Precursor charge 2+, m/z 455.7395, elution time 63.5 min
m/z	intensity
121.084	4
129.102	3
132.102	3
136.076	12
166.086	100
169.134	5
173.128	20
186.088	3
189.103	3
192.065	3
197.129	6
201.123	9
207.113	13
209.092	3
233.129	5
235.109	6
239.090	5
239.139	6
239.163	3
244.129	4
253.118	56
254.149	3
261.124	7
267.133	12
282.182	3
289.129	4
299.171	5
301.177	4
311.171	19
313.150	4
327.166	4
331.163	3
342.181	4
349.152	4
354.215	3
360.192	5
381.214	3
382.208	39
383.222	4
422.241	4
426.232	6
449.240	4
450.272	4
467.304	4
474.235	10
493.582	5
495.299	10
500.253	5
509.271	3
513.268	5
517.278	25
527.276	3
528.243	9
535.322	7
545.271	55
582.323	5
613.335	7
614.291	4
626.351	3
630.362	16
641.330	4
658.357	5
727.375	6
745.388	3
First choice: YPVNAISF
Chance of being right: 0.99
Could also be: nothing close
Error: +5.3 ppm | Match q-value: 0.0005 | Protein: Mitotic checkpoint protein BUB3 (BUB3, O43684) | Position in protein: 235-242 | Precursor neutral mass: 909.464 Da
Fragment assignments: 136.076 -> Y immonium | 166.086 -> y1 | 169.134 -> internal PV-CO | 173.128 -> internal IS-CO | 186.088 -> internal NA | 197.129 -> internal PV | 201.123 -> internal IS | 233.129 -> a2 | 235.109 -> y2-H2O | 253.118 -> y2 | 261.124 -> b2 | 299.171 -> internal NAI | 311.171 -> internal PVN | 342.181 -> b3-H2O | 360.192 -> b3 | 382.208 -> internal PVNA | 474.235 -> b4 | 517.278 -> a5 | 528.243 -> b5-NH3 | 545.271 -> b5 | 582.323 -> internal PVNAIS | 630.362 -> a6 | 641.330 -> b6-NH3 | 658.357 -> b6 | 727.375 -> b7-H2O | 745.388 -> b7

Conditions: organism=Homo sapiens. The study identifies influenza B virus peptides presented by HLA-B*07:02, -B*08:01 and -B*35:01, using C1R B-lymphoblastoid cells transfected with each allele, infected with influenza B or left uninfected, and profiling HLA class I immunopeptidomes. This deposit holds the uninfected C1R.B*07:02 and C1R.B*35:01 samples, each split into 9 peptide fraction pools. Recorded for this sample: strain: C1R.B*35:01; material: B-lymphoblastoid cells; genotype: transfected with HLA-B*35:01; treatment: uninfected; extract: HLA class I peptides immunopurified with W6/32 antibody; fraction: pool 4. These are peptides measured without any protease digest. What were the spectra measured on? Q Exactive.